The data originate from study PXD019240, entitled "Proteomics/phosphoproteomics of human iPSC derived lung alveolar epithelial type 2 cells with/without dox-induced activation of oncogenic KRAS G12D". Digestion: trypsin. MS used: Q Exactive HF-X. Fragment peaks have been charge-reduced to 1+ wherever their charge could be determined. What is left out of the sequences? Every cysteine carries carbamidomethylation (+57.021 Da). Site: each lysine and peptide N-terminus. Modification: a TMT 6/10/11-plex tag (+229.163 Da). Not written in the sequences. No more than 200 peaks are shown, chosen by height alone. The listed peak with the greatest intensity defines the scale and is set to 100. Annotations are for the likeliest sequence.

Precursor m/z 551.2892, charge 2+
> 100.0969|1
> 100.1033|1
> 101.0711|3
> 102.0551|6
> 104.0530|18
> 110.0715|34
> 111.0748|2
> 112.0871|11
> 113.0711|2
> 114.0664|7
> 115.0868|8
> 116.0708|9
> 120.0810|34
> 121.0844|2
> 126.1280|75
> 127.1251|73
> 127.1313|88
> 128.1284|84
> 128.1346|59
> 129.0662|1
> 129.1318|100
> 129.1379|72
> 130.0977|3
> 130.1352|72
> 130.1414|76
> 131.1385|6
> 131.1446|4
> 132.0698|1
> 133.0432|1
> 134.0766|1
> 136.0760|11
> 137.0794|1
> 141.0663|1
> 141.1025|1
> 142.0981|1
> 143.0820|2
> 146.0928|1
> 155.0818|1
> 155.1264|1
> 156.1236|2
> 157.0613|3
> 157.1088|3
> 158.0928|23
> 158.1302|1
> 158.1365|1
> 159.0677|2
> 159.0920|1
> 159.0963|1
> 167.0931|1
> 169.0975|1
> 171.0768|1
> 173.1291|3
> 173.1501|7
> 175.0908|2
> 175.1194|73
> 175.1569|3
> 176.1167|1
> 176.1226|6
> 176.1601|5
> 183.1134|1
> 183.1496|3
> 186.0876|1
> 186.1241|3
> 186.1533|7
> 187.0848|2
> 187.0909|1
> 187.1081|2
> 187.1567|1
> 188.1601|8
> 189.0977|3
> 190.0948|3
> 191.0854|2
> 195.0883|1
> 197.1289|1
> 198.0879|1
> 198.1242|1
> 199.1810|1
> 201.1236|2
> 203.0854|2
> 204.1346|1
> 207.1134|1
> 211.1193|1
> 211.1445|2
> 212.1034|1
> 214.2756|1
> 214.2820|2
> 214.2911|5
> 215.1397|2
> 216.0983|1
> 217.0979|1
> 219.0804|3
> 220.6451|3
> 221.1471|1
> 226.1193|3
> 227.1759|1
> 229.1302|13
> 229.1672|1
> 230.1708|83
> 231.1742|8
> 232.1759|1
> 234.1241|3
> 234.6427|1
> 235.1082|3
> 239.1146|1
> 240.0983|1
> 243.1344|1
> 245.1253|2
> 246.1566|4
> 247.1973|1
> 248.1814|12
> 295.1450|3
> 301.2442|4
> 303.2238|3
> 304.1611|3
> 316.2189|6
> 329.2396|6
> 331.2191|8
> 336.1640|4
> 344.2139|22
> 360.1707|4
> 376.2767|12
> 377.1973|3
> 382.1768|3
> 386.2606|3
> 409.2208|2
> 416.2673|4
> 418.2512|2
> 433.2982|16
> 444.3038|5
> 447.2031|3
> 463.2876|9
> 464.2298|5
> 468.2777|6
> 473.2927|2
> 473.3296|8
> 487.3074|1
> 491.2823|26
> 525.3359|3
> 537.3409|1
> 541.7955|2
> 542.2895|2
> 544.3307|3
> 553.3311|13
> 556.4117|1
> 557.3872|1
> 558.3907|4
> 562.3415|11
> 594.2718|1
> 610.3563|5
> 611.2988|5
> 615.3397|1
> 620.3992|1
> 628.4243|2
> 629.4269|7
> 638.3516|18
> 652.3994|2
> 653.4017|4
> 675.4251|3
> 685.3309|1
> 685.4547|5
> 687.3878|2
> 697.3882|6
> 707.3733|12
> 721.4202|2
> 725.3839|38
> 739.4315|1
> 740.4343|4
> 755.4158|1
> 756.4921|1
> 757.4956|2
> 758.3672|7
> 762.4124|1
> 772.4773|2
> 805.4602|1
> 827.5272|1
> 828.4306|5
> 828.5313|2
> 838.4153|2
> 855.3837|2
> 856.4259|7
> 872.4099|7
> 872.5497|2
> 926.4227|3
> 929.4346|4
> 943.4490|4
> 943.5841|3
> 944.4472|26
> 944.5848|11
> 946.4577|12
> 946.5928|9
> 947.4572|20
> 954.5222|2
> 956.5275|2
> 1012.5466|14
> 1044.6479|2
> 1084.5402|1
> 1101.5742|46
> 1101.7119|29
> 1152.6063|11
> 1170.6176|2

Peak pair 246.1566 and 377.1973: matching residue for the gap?
They sit 131.0407 apart, and that matches methionine (M) (residue mass 131.0405).

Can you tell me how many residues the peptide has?
Number of residues: 7.

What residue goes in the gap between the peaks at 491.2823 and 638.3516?
Delta = 147.0693; match: phenylalanine (F) (residue mass 147.0684).

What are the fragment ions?
y1 +R = 175.1194; y2 +A = 246.1566; y3 +M = 377.1973; y4 +S = 464.2298; y5 +F = 611.2988; y6 +F = 758.3672; b1 +N = 344.2139; b2 +F = 491.2823; b3 +F = 638.3516; b4 +S = 725.3839; b5 +M = 856.4259; y1-H2O = 157.1088; y1-NH3 = 158.0928; y2-NH3 = 229.1302; y3-NH3 = 360.1707; y4-NH3 = 447.2031; y5-NH3 = 594.2718; b4-H2O = 707.3733; b5-H2O = 838.4153; a1 = 316.2189; a2 = 463.2876; a3 = 610.3563; a4 = 697.3882; a5 = 828.4306; precursor-H2O++ = 542.2895; precursor = 1101.5742; internal FFS = 382.1768; M immonium = 104.0530; R-NH3 immonium = 112.0871; F immonium = 120.0810; tag ion = 230.1708; tag reporter = 126.1280; tag reporter = 127.1251; tag reporter = 127.1313; tag reporter = 128.1284; tag reporter = 128.1346; tag reporter = 129.1318; tag reporter = 129.1379; tag reporter = 130.1352; tag reporter = 130.1414; tag reporter = 131.1385; tag reporter = 131.1446; F immonium 13C = 121.0844; y1 13C = 176.1226; tag ion 13C = 231.1742; tag ion 13C2 = 232.1759

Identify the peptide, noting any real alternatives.
* NFFSMAR	very high

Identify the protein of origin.
AT-rich interactive domain-containing protein 3B (ARID3B, Q8IVW6), residues 456 to 462.

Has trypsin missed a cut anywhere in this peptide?
Zero missed sites.

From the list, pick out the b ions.
b1, b2, b3, b4 and b5.

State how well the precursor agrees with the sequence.
The calculated m/z is 551.2893, so the error is -0.1 ppm.